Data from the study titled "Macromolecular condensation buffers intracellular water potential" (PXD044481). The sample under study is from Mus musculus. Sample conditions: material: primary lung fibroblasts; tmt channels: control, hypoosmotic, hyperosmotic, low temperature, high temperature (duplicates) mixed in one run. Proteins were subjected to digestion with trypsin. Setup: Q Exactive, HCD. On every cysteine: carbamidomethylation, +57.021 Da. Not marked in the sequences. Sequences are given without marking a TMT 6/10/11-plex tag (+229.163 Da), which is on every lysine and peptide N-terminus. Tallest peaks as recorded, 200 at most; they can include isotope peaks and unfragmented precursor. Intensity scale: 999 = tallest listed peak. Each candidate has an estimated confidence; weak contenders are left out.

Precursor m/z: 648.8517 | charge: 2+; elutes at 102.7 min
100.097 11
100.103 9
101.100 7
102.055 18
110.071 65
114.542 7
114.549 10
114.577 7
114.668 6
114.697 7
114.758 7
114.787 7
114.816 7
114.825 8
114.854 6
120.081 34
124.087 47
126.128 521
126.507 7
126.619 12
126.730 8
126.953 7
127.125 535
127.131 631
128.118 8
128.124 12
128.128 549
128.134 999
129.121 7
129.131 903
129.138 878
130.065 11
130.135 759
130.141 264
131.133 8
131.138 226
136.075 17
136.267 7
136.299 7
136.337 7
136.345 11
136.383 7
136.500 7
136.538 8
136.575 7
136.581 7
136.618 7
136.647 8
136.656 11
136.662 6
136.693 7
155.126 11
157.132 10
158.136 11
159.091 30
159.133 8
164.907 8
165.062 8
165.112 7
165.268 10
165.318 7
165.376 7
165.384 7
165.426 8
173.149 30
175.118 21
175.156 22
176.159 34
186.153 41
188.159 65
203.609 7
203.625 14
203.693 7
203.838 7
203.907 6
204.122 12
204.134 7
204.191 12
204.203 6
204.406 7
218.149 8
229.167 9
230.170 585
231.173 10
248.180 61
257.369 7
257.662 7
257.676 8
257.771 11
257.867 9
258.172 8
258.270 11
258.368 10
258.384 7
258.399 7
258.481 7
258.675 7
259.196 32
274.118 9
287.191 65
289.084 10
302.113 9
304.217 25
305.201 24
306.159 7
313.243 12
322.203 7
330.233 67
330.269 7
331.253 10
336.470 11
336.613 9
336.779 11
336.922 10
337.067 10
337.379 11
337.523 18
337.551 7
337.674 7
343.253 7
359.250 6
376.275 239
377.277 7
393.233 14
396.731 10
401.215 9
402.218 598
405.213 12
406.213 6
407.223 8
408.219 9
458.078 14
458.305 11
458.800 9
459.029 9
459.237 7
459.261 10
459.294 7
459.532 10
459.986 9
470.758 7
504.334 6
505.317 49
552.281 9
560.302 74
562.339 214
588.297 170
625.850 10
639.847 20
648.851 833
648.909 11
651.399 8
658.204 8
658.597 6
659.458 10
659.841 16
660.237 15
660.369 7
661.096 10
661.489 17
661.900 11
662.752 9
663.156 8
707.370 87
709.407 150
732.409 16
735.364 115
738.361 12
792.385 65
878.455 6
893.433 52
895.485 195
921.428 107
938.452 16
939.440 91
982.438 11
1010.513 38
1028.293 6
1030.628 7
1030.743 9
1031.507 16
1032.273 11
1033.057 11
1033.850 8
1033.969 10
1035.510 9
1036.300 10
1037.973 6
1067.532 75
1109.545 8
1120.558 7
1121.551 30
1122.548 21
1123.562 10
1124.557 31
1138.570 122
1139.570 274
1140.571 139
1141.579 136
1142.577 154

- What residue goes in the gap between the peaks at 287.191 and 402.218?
  They sit 115.027 apart, and that matches aspartate (D) (residue mass 115.027).

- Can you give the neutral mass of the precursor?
  The m/z less the proton mass (1.00728), all multiplied by 2, is 1295.689 Da.

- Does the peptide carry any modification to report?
  The answer is no.

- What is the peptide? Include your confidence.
  1) GDWFGEK (prob. 0.99)

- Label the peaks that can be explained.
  {"128.13": "reporter", "129.13": "reporter", "129.14": "reporter", "648.85": "prec++", "130.14": "reporter", "127.13": "reporter", "402.22": "b2", "230.17": "intact tag", "128.13": "reporter", "127.13": "reporter", "126.13": "reporter", "130.14": "reporter", "376.28": "y1", "131.14": "reporter", "562.34": "y3", "895.49": "y5", "588.30": "b3", "709.41": "y4", "735.36": "b4", "921.43": "b6", "707.37": "a4", "560.30": "a3", "792.39": "b5", "287.19": "b1", "893.43": "a6", "505.32": "y2", "1010.51": "y6", "120.08": "imm. F", "259.20": "a1", "159.09": "imm. W", "639.85": "prec-H2O++", "102.06": "imm. E", "128.12": "reporter", "231.17": "intact tag isotope", "302.11": "int DW", "274.12": "int DW-CO", "131.13": "reporter", "377.28": "y1 isotope", "878.46": "y5-NH3", "359.25": "y1-NH3"}

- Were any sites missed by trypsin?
  No.

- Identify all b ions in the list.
  b1, b2, b3, b4, b5 and b6.

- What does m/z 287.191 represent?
  m/z 287.191, ion b1, the first residue (G), charge 1+.